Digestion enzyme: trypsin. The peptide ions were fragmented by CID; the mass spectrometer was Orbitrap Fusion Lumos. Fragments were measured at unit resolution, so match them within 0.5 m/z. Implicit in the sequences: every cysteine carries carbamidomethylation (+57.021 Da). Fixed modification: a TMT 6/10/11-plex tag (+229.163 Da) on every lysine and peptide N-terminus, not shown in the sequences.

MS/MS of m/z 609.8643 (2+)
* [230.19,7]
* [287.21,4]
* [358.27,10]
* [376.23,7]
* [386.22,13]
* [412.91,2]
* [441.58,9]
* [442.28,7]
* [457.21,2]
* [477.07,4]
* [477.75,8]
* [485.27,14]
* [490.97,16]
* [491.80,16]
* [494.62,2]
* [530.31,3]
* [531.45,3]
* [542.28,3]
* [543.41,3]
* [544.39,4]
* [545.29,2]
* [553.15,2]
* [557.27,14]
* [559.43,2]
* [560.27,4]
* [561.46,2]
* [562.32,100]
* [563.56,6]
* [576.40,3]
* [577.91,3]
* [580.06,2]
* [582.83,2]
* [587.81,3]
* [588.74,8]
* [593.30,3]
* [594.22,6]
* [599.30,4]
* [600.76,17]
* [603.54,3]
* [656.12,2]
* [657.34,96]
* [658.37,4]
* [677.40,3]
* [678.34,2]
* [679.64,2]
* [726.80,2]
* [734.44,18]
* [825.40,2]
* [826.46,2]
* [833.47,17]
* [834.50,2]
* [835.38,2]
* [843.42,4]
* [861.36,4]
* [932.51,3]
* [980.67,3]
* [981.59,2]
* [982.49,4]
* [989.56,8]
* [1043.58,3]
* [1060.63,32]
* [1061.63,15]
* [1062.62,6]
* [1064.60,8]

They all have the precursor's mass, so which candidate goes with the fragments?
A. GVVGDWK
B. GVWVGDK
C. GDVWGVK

It is A, GVVGDWK.

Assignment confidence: 99%
Fragment ions: 287.21 is b1, 358.27 is a2 or y1-H2O, 376.23 is y1, 386.22 is b2, 457.21 is a3, 485.27 is b3, 542.28 is b4, 544.39 is y2-H2O, 562.32 is y2, 600.76 is precursor-H2O++, 657.34 is b5, 658.37 is b5 iso1, 677.40 is y3, 734.44 is y4, 825.40 is b6-H2O, 833.47 is y5, 834.50 is y5 iso1, 843.42 is b6, 932.51 is y6